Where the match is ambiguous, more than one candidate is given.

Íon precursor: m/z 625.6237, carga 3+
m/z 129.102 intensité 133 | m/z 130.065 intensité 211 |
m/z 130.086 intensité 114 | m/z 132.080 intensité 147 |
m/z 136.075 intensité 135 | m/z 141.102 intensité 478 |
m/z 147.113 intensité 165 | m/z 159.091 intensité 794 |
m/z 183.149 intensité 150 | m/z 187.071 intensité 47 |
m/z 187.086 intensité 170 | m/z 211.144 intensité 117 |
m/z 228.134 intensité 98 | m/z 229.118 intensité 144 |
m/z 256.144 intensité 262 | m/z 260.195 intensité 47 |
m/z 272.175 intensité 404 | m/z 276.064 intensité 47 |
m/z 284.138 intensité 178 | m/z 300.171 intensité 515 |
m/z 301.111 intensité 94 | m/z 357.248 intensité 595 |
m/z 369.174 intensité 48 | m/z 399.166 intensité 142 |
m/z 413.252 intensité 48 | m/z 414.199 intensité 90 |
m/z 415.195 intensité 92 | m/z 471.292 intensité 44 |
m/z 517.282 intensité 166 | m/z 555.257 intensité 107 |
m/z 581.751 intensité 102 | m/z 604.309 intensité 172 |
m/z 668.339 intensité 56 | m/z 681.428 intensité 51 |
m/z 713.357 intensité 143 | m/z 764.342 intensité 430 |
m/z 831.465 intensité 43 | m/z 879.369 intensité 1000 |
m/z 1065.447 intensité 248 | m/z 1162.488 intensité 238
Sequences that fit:
* LWLDANPWDC[+57.0215]SC[+57.0215]PLK 99%
PTMs: carbamidomethylation on C10 and carbamidomethylation on C12; Chemical formula: C84H123N21O24S2; Monoisotopic mass: 1873.8491 Da; Share of listed intensity explained: 81%; Neutral mass: 1873.849 Da
What each peak is: 129.102: y1-H2O, 130.086: y1-NH3, 147.113: y1, 159.091: Imm-W, 183.149: int. PL-CO, 187.071: int. DA, 211.144: int. PL, 229.118: int. LD, 256.144: int. PW-CO, 260.195: y2, 272.175: a2, 276.064: int. DC[+57.0215], 284.138: int. PW, 300.171: b2, 301.111: int. DAN, 357.248: y3, 399.166: int. PWD, 413.252: b3, 414.199: int. LDAN, 415.195: int. WLD, 517.282: y4, 581.751: y9 2+, 604.309: y5, 713.357: b6, 764.342: y6, 879.369: y7, 1065.447: y8, 1162.488: y9

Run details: Proteolysis was carried out with trypsin. The experiment used Q Exactive Plus as its mass spectrometer.